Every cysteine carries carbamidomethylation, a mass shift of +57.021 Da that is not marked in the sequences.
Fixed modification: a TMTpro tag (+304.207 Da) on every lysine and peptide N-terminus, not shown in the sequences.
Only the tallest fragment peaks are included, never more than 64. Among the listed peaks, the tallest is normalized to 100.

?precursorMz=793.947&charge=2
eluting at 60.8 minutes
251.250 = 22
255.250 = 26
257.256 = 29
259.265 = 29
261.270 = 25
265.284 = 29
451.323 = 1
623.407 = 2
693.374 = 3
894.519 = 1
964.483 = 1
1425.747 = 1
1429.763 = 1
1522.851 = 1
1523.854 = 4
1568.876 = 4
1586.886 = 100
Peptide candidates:
- ASTEVGDTAK: strong, 90%
Mods: only the fixed ones
Elemental formula: C55[13C]14H117N13[15N]4O24
Intensity explained: 39%
Bonds covered: 3 of 9
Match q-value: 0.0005
Neutral mass: 1585.879 Da
Order not fixed by the main ion series: A1-E4, V5-D7, T8-A9
Marked peaks: y1 451.323, y3 623.407, b4 693.374, y6 894.519, b7 964.483, precursor 1586.886

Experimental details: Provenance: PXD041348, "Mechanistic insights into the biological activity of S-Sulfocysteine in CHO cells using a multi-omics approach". The origin of the sample is Cricetulus griseus. Experimental condition: run type: fraction series; strain: CHO-K1 GS; material: cells; extract: tryptic peptides, high pH reversed-phase fraction; fraction: fraction 1. Digestion of the proteins employed trypsin. Run on timsTOF Pro.